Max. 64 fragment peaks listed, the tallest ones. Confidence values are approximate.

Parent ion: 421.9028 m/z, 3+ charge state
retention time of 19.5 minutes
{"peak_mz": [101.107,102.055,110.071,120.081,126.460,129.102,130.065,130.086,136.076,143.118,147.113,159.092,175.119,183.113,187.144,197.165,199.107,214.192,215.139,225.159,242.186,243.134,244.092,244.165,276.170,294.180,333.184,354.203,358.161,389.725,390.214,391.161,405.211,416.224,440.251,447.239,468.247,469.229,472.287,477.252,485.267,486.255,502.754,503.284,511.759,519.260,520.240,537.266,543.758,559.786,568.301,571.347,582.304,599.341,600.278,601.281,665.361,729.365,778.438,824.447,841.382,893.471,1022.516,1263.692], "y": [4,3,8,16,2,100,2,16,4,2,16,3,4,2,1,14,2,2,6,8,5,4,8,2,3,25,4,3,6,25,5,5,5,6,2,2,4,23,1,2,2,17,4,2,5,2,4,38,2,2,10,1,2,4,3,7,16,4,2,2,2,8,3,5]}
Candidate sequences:
- KIEDLKNEFK (confidence 0.99)
Molecular formula: C57H94N14O18
Calculated monoisotopic mass: 1262.6871 Da
Precursor mass error: -0.4 ppm
Share of listed intensity explained: 85%
Bonds covered: 8 of 9
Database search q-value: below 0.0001
Observed mass: 1262.687 Da
Annotation: 129.102 (y1-H2O); 537.266 (y4); 389.725 (y6++); 294.180 (y2); 469.229 (b4-NH3); 486.255 (b4); 120.081 (immonium F); 147.113 (y1); 665.361 (y5); 130.086 (y1-NH3); 568.301 (y9++); 893.471 (y7); 225.159 (b2-NH3); 244.092 (int. NE); 416.224 (parent-NH3+++); 358.161 (int. IED); 215.139 (int. IE-CO); 1263.692 (parent); 391.161 (int. NEF); 242.186 (b2); 511.759 (y8++); 405.211 (y3-H2O); 599.341 (b5); 243.134 (int. IE); 101.107 (a1); 333.184 (y5++); 520.240 (y4-NH3); 502.754 (y8-H2O++); 468.247 (b4-H2O); 276.170 (y2-H2O); 1022.516 (y8); 354.203 (b3-NH3); 102.055 (immonium E); 519.260 (y4-H2O); 485.267 (int. LKNE); 477.252 (b8-NH3++); 824.447 (b7-NH3); 447.239 (y7++); 778.438 (y6); 214.192 (a2); 559.786 (y9-NH3++); 571.347 (a5)

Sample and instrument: The sample under study is from Sordaria macrospora. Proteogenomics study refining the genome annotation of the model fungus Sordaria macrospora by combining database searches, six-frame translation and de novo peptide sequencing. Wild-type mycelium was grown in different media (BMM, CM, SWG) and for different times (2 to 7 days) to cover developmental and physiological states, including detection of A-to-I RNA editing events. The proteins underwent trypsin digestion.